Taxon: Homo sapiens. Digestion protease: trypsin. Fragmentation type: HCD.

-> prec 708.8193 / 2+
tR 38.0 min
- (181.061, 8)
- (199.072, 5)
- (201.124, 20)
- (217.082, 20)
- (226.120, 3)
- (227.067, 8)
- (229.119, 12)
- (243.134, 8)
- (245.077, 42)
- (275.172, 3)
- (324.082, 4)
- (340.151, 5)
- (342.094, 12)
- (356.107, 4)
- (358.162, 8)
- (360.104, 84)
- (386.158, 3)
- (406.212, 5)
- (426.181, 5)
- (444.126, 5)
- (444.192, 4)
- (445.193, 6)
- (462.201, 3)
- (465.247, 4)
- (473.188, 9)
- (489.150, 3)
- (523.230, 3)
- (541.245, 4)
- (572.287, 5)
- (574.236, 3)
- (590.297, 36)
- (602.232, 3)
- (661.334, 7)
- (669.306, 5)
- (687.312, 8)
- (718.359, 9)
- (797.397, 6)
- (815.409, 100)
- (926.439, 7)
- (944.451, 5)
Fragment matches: 275.172 [y3], 406.212 [y4], 590.297 [y6], 661.334 [y7], 718.359 [y8], 815.409 [y9], 944.451 [y10], 245.077 [b2], 360.104 [b3], 473.188 [b4], 602.232 [b5], 201.124 [y2-NH3], 572.287 [y6-H2O], 797.397 [y9-H2O], 926.439 [y10-H2O], 227.067 [b2-H2O], 342.094 [b3-H2O], 217.082 [a2], 445.193 [a4], 574.236 [a5], 226.120 [int(PGA)], 229.119 [int(DL)], 243.134 [int(LE)], 358.162 [int(Q[Deamidated]DL)], 444.192 [int(PSMGA)], 541.245 [int(PGAPSM)]
Suggested sequence: DQ[Deamidated]DLEPGAPSMGAK [firm]
Intensity explained: 87%
Protein match: Bifunctional glutamate/proline--tRNA ligase (EPRS1, P07814)
Protein's organism: Homo sapiens
Measured neutral mass: 1415.624 Da